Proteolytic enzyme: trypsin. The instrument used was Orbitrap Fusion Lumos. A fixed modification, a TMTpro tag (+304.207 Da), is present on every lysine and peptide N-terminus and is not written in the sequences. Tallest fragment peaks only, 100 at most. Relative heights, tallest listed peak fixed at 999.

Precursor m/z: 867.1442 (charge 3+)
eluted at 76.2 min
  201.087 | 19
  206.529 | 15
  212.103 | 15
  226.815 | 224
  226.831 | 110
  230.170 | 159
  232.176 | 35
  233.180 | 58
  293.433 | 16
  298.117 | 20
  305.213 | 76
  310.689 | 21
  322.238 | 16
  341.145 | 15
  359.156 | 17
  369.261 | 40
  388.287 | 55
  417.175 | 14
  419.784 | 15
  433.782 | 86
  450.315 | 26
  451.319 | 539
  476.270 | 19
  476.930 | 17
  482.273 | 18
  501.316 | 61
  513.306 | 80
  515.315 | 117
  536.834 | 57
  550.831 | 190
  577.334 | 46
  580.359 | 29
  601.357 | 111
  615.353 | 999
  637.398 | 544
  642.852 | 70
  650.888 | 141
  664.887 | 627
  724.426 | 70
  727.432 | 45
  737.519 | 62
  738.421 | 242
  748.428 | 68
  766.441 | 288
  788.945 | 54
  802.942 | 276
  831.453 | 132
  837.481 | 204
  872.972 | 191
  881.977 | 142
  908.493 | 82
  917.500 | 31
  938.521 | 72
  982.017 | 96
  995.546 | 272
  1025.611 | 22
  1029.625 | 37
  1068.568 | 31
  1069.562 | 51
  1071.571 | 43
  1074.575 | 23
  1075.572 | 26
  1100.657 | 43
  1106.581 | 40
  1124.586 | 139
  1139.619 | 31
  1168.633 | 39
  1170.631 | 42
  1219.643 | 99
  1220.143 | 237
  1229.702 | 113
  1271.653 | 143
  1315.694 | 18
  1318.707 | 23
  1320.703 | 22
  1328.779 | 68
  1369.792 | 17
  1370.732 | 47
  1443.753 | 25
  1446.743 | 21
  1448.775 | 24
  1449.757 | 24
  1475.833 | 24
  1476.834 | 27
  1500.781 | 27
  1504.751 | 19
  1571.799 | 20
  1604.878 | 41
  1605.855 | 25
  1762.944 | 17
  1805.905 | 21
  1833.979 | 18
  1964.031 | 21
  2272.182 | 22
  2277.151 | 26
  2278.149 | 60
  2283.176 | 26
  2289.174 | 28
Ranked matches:
* KEYAEVFEGTAEWK | very high
Elemental formula: C102[13C]21H186N20[15N]6O34; Calculated monoisotopic mass: 2598.4151 Da; Intensity explained: 69%; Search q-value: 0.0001; Neutral mass: 2598.411 Da; Order not fixed by the main ion series: none
Labelled peaks:
615.353,b5++
664.887,b6++
637.398,y2
451.319,y1
766.441,y3
802.942,b8++
995.546,y6
738.421,b7++
837.481,y4
872.972,b10-H2O++
550.831,b4++
1271.653,y8
881.977,b10++
1124.586,y7
831.453,b9++
515.315,b3++
1229.702,b5
982.017,b12++
433.782,b2++
908.493,b11-H2O++
305.213,cleaved tag
938.521,y5
748.428,y3-H2O
1328.779,b6
737.519,b1
1370.732,y9
1100.657,b4
1604.878,b8
1106.581,y7-H2O
369.261,b1++
1029.625,b3
917.500,b11++
1476.834,b7 iso1
1475.833,b7
310.689,y2-NH3++
201.087,int AE
1833.979,b11
1762.944,b10
359.156,int EGTA